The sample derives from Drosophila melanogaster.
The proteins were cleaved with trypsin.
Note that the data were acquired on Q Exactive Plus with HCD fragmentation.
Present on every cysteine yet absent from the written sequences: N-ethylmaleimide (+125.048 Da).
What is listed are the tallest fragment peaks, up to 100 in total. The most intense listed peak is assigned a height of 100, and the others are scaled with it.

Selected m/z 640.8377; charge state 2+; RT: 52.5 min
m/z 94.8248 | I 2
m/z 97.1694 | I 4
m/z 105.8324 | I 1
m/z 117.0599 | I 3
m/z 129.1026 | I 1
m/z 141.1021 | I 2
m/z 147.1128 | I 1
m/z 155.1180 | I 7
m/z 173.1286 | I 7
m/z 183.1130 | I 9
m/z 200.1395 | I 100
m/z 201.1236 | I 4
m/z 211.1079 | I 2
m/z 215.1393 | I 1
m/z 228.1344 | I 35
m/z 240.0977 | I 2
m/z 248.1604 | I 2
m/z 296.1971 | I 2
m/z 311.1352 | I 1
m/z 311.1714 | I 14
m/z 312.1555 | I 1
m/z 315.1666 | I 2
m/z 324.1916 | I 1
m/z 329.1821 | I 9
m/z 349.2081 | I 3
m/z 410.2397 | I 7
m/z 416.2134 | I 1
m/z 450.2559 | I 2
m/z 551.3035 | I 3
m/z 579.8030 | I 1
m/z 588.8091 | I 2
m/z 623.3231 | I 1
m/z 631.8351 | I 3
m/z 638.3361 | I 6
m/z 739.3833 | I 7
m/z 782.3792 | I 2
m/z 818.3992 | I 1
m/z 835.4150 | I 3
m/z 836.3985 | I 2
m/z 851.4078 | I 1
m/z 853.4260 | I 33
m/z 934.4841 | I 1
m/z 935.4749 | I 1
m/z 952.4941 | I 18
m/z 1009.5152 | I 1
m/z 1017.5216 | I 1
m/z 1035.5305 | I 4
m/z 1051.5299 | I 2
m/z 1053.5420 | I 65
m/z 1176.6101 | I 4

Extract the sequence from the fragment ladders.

Neutral mass 1279.661 Da (precursor m/z 640.8377, 2+).

Start at 19.018 (water plus a proton) and follow the y series from the C-terminus:
y1 147.1128: +128.0950 = K
y2 248.1604: +101.0476 = T
y3 349.2081: +101.0477 = T
y4 450.2559: +101.0478 = T
y5 551.3035: +101.0476 = T
y6 638.3361: +87.0326 = S
y7 739.3833: +101.0472 = T
y8 853.4260: +114.0427 = N
y9 952.4941: +99.0681 = V
y10 1053.5420: +101.0479 = T
From the last y ion to the intact peptide (MH+): 227.13 = a gap that fits A + R, or L/I + N, or Q + V (order open)

b series, N-terminal end first, starting from the mass of a proton (1.007):
b2 228.1344: +227.1271 = a gap that fits A + R, or L/I + N, or Q + V (order open)
b3 329.1821: +101.0477 = T

That gives <gap 227.1271>TVNTSTTTTK; these steps do not settle the rest.

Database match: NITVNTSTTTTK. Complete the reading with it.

227.1271 Da is NI, whose residues add up to 227.127.
Its calculated mass is 1279.662 Da, and the precursor gives 1279.661.

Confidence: confident, 99%
Assigned peaks: {"a2": 200.1395, "y10": 1053.5420, "b2": 228.1344, "y8": 853.4260, "y9": 952.4941, "b3-H2O": 311.1714, "b3": 329.1821, "int(TV-H2O)": 183.1130, "int(TV-CO)": 173.1286, "y7": 739.3833, "b4-H2O": 410.2397, "y6": 638.3361, "int(TV)": 201.1236, "y10-H2O": 1035.5305, "y5": 551.3035, "prec-H2O 2+": 631.8351, "y8-H2O": 835.4150, "y3": 349.2081, "y8-NH3": 836.3985, "y4": 450.2559, "b2-NH3": 211.1079, "y2": 248.1604, "int(TVN)": 315.1666, "b3-NH3": 312.1555, "int(IT)": 215.1393, "int(TVNT)": 416.2134, "y9-H2O": 934.4841, "y1-H2O": 129.1026, "y1": 147.1128, "y9-NH3": 935.4749}